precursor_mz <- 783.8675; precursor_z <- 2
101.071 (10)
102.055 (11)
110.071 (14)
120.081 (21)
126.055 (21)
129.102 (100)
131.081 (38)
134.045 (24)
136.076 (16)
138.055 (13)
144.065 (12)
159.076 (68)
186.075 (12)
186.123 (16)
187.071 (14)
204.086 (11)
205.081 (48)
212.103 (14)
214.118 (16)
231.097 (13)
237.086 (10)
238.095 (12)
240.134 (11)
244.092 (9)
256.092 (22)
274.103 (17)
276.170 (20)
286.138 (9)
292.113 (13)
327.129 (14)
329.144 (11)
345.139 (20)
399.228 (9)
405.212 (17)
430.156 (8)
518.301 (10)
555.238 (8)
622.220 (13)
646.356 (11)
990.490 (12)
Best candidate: FKELQTENVDASAD (confidence 0.99)
Elemental formula: C66H103N17O27
Calculated monoisotopic mass: 1565.7209 Da
Error: -0.3 ppm
Backbone bonds with an ion: 8 of 13
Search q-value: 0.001
Protein match: Large ribosomal subunit protein eL31 (Q0PXV8)
Position in protein: 109-122
Protein's organism: Diaphorina citri
Neutral mass: 1565.720 Da
Assigned peaks: imm Q at 101.071, imm E at 102.055, imm F at 120.081, y1+ at 134.045, y2-H2O+ at 187.071, y2+ at 205.081, y3-H2O+ at 274.103, b2+ at 276.170, int VDA at 286.138, y3+ at 292.113, int NVD at 329.144, y4-H2O+ at 345.139, b3+ at 405.212, b4+ at 518.301, b5+ at 646.356, b8+ at 990.490

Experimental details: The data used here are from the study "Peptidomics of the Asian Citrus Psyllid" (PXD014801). The biological source of the sample is Diaphorina citri. Enzyme: none (no digestion step). Instrument | Orbitrap Fusion Lumos.